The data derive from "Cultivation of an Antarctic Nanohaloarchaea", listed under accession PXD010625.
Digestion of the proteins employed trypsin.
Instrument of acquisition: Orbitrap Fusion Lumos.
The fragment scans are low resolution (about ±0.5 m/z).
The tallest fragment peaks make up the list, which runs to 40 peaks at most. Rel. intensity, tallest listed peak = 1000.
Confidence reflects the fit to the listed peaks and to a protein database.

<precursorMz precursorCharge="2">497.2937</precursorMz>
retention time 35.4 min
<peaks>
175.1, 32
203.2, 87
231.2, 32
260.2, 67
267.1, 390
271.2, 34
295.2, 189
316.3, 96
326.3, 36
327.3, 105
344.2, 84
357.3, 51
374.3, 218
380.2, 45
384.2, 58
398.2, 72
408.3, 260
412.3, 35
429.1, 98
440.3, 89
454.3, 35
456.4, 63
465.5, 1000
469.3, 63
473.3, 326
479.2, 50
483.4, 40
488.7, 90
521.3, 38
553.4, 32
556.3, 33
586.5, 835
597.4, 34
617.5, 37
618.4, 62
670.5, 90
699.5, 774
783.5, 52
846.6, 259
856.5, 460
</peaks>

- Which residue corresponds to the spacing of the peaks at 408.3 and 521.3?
  Spacing 113.0 -> leucine or isoleucine (L/I), residue mass 113.1.

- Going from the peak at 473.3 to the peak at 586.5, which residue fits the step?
  The gap amounts to 113.2; the matching residue is leucine or isoleucine (L/I) at residue mass 113.1.

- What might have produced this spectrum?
  M(ox)FILVNLK
Confidence: 0.99

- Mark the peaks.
  260.2 -> y2; 267.1 -> a2; 295.2 -> b2; 357.3 -> y3-NH3; 374.3 -> y3; 380.2 -> a3; 408.3 -> b3; 456.4 -> y4-NH3; 473.3 -> y4; 488.7 -> precursor-H2O²⁺; 521.3 -> b4; 586.5 -> y5; 699.5 -> y6; 846.6 -> y7

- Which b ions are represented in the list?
  b2, b3 and b4.

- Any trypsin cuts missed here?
  Count: 0.

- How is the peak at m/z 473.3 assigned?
  Peak m/z 473.3 -> y4: the last 4 residues (VNLK), charge 1+.

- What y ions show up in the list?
  y2, y3, y4, y5, y6 and y7.